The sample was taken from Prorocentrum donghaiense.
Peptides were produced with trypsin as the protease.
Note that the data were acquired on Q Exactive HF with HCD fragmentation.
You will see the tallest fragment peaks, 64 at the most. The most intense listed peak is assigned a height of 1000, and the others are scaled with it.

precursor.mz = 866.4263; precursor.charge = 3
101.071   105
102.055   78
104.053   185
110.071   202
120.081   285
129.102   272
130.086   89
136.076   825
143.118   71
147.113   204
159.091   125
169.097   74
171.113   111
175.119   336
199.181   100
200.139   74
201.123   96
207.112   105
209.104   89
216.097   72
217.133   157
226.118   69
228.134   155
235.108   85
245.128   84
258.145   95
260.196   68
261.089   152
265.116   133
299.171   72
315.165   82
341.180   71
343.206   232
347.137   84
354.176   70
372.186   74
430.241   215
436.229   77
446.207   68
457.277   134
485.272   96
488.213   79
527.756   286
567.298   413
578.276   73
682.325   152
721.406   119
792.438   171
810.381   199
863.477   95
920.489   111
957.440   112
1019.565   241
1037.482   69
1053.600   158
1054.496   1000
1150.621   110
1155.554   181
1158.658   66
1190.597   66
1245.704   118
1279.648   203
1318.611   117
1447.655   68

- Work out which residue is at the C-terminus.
  Arginine [R].

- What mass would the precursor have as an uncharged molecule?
  It is 2596.257 Da, since (m/z − 1.00728) × 3 gives that value.

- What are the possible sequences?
  GGLSGIVHAAGVMEYTPFQDHSPAR (confidence 0.99)

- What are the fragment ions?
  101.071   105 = immonium Q
102.055   78 = immonium E
104.053   185 = immonium M
110.071   202 = immonium H
120.081   285 = immonium F
129.102   272 = n/a
130.086   89 = n/a
136.076   825 = immonium Y
143.118   71 = int GL-28
147.113   204 = n/a
159.091   125 = n/a
169.097   74 = int PA
171.113   111 = int GL
175.119   336 = y1
199.181   100 = n/a
200.139   74 = a3
201.123   96 = int LS
207.112   105 = y4-17^2
209.104   89 = int HA
216.097   72 = n/a
217.133   157 = int PF-28
226.118   69 = n/a
228.134   155 = b3
235.108   85 = n/a
245.128   84 = int PF
258.145   95 = int GLS
260.196   68 = n/a
261.089   152 = int ME
265.116   133 = int YT
299.171   72 = int AAGV
315.165   82 = b4
341.180   71 = n/a
343.206   232 = y3
347.137   84 = n/a
354.176   70 = b5-18
372.186   74 = b5
430.241   215 = y4
436.229   77 = n/a
446.207   68 = n/a
457.277   134 = a6
485.272   96 = b6
488.213   79 = int PFQD
527.756   286 = y9^2
567.298   413 = y5
578.276   73 = y10^2
682.325   152 = y6
721.406   119 = b8
792.438   171 = b9
810.381   199 = y7
863.477   95 = b10
920.489   111 = b11
957.440   112 = y8
1019.565   241 = b12
1037.482   69 = y9-17
1053.600   158 = n/a
1054.496   1000 = y9
1150.621   110 = b13
1155.554   181 = y10
1158.658   66 = n/a
1190.597   66 = n/a
1245.704   118 = n/a
1279.648   203 = b14
1318.611   117 = y11
1447.655   68 = y12

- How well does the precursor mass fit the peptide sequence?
  The expected m/z is 866.4237, making the error +3.0 ppm.

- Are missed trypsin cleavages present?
  No missed sites.

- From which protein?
  Ketoreductase (KR) domain-containing protein (PCOR1329_LOCUS20066, A0ABN9REJ6, Prorocentrum cordatum), residues 67 to 91.